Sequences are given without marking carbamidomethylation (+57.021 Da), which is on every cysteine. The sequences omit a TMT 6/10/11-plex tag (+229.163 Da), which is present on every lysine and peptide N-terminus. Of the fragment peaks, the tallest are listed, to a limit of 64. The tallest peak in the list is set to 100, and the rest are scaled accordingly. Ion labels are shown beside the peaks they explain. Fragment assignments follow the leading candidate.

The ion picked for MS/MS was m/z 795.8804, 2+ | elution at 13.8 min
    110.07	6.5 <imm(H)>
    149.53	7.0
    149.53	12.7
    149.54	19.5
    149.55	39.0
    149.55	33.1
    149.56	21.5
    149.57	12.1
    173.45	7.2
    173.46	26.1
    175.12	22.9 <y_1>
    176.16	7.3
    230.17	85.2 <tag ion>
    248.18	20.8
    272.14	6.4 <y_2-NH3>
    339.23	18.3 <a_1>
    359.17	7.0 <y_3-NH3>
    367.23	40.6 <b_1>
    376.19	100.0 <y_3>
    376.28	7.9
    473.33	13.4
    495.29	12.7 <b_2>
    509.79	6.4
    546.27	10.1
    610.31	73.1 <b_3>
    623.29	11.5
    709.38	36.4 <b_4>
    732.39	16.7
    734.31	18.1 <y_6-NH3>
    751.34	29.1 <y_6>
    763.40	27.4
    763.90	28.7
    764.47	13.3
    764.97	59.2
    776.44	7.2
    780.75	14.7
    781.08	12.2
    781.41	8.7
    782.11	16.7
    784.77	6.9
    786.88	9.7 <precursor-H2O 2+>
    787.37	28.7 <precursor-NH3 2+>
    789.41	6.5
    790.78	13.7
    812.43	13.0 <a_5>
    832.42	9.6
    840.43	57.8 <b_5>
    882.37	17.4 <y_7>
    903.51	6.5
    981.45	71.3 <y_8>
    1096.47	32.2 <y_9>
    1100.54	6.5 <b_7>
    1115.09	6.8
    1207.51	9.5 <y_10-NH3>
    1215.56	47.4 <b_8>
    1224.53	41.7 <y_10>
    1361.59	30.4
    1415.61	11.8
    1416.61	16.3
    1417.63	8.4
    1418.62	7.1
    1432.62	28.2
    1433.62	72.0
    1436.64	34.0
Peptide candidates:
- HQDVMPYDSNR (confident, 99%)
Modifications: only the fixed ones
Error: +0.2 ppm
Source protein: Tyrosine-protein phosphatase non-receptor type 23 (PTPN23, Q9H3S7)
Residues: 1223-1233
Neutral mass: 1589.746 Da
Order not fixed by the main ion series: P6-Y7, S9-N10

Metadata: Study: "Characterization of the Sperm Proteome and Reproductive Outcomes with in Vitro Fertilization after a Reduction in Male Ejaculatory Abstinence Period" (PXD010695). The sample was obtained from Homo sapiens. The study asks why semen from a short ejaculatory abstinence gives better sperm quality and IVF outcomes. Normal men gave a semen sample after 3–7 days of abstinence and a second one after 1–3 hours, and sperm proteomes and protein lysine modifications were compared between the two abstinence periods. Proteins were cut into peptides with trypsin. Instrument: Orbitrap Fusion (fragmentation by HCD).